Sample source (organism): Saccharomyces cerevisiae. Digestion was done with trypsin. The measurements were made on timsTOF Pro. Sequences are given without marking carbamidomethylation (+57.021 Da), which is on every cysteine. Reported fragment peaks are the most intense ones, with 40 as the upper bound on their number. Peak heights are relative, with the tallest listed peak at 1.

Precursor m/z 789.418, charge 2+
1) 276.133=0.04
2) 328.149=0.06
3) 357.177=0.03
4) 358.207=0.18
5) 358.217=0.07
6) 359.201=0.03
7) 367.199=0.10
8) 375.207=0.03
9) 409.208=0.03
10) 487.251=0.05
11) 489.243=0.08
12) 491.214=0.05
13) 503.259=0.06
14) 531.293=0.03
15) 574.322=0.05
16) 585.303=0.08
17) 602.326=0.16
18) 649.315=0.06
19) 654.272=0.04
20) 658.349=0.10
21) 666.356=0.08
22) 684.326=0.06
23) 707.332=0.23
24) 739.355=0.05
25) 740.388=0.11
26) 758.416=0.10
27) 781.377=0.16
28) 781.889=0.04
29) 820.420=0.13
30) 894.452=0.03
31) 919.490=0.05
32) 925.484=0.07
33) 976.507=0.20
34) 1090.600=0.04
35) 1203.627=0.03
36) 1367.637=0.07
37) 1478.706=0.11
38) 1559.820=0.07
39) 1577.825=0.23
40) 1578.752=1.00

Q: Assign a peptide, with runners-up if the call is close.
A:
* VFQNLGVIGYEPNK - 0.99

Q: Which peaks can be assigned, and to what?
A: {"y3": 358.207, "y4": 487.251, "y6": 707.332, "y7": 820.420, "y8": 919.490, "y9": 976.507, "y11": 1203.627, "y12++": 666.356, "b3": 375.207, "b4": 489.243, "b5": 602.326, "b7": 758.416, "b5-NH3": 585.303, "precursor": 1577.825, "FQNL internal": 503.259}

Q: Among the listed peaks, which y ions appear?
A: y3, y4, y6, y7, y8, y9, y11 and y12.

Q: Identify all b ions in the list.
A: b3, b4, b5 and b7.

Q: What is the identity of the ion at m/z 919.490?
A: m/z 919.490: y8, the last 8 residues (VIGYEPNK), charge 1+.

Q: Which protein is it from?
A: Phospholipid:diacylglycerol acyltransferase (LRO1, P40345), residues 265 to 278.